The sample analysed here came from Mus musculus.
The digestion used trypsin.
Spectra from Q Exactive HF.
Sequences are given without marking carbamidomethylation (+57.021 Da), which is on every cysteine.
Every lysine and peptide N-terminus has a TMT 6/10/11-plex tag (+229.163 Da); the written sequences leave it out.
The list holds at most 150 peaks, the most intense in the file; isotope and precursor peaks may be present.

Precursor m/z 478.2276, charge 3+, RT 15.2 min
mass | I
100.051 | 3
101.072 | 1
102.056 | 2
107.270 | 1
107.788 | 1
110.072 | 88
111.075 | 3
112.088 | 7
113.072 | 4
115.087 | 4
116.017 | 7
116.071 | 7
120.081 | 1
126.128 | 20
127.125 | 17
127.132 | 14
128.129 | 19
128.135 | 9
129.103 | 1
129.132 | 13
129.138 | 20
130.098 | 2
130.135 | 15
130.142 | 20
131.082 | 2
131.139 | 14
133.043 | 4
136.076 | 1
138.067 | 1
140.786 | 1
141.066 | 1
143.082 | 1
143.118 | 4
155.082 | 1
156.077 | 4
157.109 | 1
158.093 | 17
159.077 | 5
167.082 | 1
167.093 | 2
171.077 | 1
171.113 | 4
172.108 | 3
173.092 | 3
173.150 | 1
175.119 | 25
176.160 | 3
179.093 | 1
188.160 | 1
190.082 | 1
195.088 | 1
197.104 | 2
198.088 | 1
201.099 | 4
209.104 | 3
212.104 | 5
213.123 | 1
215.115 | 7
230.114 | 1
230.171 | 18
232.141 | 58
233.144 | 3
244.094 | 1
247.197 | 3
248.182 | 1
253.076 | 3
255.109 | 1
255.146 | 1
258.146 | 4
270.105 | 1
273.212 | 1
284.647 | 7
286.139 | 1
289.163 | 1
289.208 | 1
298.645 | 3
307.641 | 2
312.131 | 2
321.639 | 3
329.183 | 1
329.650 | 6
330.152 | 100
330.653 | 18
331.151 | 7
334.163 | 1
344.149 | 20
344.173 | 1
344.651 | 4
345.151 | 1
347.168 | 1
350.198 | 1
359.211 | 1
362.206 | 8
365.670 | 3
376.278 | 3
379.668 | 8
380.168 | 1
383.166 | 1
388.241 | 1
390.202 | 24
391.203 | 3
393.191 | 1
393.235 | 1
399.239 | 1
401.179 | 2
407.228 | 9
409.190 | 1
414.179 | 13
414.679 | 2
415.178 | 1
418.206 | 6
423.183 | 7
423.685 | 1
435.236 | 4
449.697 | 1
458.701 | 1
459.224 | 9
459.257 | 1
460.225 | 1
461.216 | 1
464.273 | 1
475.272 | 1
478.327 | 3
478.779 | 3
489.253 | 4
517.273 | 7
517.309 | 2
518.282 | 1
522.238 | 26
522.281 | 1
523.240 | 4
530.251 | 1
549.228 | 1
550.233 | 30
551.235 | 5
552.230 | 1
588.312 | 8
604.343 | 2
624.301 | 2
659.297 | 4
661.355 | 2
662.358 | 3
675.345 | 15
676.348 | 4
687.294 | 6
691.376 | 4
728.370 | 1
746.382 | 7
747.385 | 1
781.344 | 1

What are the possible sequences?
* CCHASAVADGR | 99%

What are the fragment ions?
  110.072 H immonium
  111.075 H immonium 13C
  112.088 R-NH3 immonium
  126.128 tag reporter
  127.125 tag reporter
  127.132 tag reporter
  128.129 tag reporter
  128.135 tag reporter
  129.132 tag reporter
  129.138 tag reporter
  130.135 tag reporter
  130.142 tag reporter
  131.082 internal AS-CO
  131.139 tag reporter
  133.043 C(cam) immonium
  141.066 internal AS-H2O
  143.118 internal AV-CO
  157.109 y1-H2O
  158.093 y1-NH3
  159.077 internal AS
  171.113 internal AV
  175.119 y1
  209.104 internal HA
  212.104 internal ASA-H2O
  215.115 y2-NH3
  230.114 internal ASA
  230.171 intact tag
  232.141 y2
  233.144 y2 13C
  244.094 internal ADG
  258.146 internal SAV
  286.139 internal VAD
  329.183 internal ASAV
  344.149 b3 2+
  344.651 b3 2+ 13C
  345.151 b3 2+ 13C2
  347.168 y3
  362.206 a1
  379.668 b4 2+
  380.168 b4 2+ 13C
  390.202 b1
  391.203 b1 13C
  401.179 y4-NH3
  414.179 b5-H2O 2+
  414.679 b5-H2O 2+ 13C
  415.178 b5-H2O 2+ 13C2
  418.206 y4
  423.183 b5 2+
  423.685 b5 2+ 13C
  449.697 b6-H2O 2+
  458.701 b6 2+
  517.273 y5
  518.282 y5 13C
  522.238 y10 2+
  550.233 b2
  551.235 b2 13C
  588.312 y6
  659.297 a3
  675.345 y7
  676.348 y7 13C
  687.294 b3
  728.370 y8-H2O
  746.382 y8
  747.385 y8 13C

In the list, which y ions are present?
y1, y2, y3, y4, y5, y6, y7, y8 and y10.

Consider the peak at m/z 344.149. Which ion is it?
The peak at m/z 344.149 is b3 2+: the first 3 residues (CCH), charge 2+.